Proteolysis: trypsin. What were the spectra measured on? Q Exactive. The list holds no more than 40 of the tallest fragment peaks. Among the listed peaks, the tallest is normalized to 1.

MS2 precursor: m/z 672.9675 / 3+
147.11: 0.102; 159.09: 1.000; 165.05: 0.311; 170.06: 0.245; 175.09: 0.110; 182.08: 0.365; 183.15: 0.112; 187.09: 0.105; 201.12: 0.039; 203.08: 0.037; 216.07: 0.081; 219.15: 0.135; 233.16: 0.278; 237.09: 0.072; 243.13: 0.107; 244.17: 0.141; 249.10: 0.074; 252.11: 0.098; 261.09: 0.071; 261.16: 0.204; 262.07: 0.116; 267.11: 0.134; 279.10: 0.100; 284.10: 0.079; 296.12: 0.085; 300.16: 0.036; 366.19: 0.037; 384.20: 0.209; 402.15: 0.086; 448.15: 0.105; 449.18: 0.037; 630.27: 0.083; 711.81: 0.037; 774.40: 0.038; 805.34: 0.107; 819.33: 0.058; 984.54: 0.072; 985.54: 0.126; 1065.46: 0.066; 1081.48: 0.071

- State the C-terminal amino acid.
  Tyrosine (Y)

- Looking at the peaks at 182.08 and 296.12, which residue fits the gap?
  Spacing 114.04 -> asparagine (N), residue mass 114.04.

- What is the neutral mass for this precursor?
  Multiplying (m/z − 1.00728) by 3 gives a neutral mass of 2015.881 Da.

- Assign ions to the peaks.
  * 159.09 = imm W
* 182.08 = y1
* 219.15 = a2
* 252.11 = HN internal
* 279.10 = y2-NH3
* 296.12 = y2
* 366.19 = b3-H2O
* 384.20 = b3
* 630.27 = b10^2
* 711.81 = b11^2
* 805.34 = b6
* 1065.46 = b8

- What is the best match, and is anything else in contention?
  FVHNC[Carbamidomethyl]FPYHGYIWNY
Probability: 99%